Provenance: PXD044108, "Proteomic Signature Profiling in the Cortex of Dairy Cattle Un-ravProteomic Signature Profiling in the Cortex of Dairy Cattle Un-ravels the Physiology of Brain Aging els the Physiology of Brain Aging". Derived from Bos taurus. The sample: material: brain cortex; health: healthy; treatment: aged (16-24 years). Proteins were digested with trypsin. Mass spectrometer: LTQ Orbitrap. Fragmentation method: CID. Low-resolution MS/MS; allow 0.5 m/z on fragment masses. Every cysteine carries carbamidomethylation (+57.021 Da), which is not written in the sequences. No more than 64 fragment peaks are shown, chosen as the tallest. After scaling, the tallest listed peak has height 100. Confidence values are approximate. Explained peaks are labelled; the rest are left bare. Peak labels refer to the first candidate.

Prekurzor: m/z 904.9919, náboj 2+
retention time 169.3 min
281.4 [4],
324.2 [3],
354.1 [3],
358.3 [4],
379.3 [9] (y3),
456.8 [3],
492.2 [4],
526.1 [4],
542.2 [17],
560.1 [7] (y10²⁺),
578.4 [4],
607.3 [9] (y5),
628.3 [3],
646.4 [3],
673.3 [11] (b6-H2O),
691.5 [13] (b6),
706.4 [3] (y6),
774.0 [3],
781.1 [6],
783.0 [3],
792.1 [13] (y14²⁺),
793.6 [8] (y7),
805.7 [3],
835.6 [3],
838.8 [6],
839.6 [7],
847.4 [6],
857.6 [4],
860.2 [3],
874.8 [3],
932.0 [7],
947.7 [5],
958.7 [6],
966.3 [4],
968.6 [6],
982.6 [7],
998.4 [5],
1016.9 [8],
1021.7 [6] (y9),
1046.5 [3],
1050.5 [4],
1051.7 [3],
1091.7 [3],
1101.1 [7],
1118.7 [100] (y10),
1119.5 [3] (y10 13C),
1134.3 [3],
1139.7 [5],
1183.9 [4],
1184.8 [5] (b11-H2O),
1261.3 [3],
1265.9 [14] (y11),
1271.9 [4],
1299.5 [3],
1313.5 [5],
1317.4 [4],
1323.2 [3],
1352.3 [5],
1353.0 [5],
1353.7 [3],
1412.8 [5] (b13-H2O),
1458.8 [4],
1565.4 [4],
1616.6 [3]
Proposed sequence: IIVMSFPLDSVDIGFR (confidence 0.90)
PTMs: none; Molecular formula: C84H133N19O23S; Calculated mass: 1807.9542 Da; Precursor error: +8.3 ppm; Intensity explained: 48%; Backbone bonds with an ion: 8 of 15; Protein's organism: Bos taurus; Neutral mass: 1807.969 Da